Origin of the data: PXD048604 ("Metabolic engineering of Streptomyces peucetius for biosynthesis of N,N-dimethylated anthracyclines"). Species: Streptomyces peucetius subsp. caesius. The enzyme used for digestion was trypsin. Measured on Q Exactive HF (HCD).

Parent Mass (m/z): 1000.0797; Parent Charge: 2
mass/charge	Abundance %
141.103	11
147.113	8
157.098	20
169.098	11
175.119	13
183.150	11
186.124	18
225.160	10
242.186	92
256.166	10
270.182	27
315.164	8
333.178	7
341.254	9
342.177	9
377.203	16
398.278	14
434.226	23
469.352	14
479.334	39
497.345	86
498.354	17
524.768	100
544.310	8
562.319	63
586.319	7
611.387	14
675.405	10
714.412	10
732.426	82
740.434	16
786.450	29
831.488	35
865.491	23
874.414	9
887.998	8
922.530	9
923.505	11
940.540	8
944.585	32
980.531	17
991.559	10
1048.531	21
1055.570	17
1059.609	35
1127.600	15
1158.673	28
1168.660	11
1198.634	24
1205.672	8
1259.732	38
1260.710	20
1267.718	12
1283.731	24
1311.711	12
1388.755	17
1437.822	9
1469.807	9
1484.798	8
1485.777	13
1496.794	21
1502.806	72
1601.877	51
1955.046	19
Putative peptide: GVLKVNETVDIVGIKTE[+57.0215]K
Confidence: 0.80
Not ruled out: GVLKVNETVDIVGIKTEK[+57.0215], probability 0.05; other, probability 0.15
Positional isomers that this scan does not fully resolve.
Source protein: Elongation factor Tu (tuf, A0ABY6ICY7)
Organism: Streptomyces peucetius
Measured neutral mass: 1998.145 Da
Matched peaks for the leading candidate: 147.113 = y1, 333.178 = y2, 434.226 = y3, 562.319 = y4, 675.405 = y5, 732.426 = y6, 831.488 = y7, 944.585 = y8, 1059.609 = y9, 1158.673 = y10, 1259.732 = y11, 1388.755 = y12, 1502.806 = y13, 1601.877 = y14, 865.491 = y15^2, 157.098 = b2, 270.182 = b3, 398.278 = b4, 497.345 = b5, 611.387 = b6, 740.434 = b7, 940.540 = b9, 1055.570 = b10, 1168.660 = b11, 1267.718 = b12, 1437.822 = b14, 315.164 = y2-18, 544.310 = y4-18, 714.412 = y6-18, 1484.798 = y13-18, 1485.777 = y13-17, 479.334 = b5-18, 922.530 = b9-18, 242.186 = a3, 469.352 = a5, 991.559 = p-17^2, 341.254 = int. VLK